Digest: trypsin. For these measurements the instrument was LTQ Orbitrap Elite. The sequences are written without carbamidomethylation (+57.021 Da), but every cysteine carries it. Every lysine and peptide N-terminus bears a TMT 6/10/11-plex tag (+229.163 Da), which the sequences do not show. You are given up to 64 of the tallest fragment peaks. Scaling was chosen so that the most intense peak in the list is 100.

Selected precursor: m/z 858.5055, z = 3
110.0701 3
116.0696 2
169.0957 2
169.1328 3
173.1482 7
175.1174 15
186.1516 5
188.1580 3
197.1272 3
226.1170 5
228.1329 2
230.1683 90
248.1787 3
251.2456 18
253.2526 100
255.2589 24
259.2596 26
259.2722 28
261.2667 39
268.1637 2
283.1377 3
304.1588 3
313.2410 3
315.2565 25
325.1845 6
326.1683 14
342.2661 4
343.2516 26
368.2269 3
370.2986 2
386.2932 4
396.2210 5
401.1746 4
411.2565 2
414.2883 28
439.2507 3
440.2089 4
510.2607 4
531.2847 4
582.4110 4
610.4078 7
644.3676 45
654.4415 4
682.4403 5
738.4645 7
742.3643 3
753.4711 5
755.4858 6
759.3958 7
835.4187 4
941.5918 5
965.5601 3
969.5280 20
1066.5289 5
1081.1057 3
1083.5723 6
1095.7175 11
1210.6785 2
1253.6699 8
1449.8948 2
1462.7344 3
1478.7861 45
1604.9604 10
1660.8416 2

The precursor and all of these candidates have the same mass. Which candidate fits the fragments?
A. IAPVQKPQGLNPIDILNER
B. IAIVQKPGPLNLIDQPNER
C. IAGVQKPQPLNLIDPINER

A, peptide IAPVQKPQGLNPIDILNER.

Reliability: 0.99
Peak assignments: y1 175.1174 | cleaved tag 230.1683 | internal APV 268.1637 | internal PQG 283.1377 | y2 304.1588 | a1 315.2565 | internal PVQ 325.1845 | internal PID 326.1683 | b1 343.2516 | a2 386.2932 | internal APVQ 396.2210 | y3-NH3 401.1746 | b2 414.2883 | internal PIDI 439.2507 | internal NPID 440.2089 | internal PQGLN 510.2607 | y4 531.2847 | a4 582.4110 | b4 610.4078 | y5 644.3676 | internal PVQK 682.4403 | b5 738.4645 | y6-NH3 742.3643 | y6 759.3958 | y8 969.5280 | y9 1083.5723 | b6 1095.7175 | y11 1253.6699 | y13 1478.7861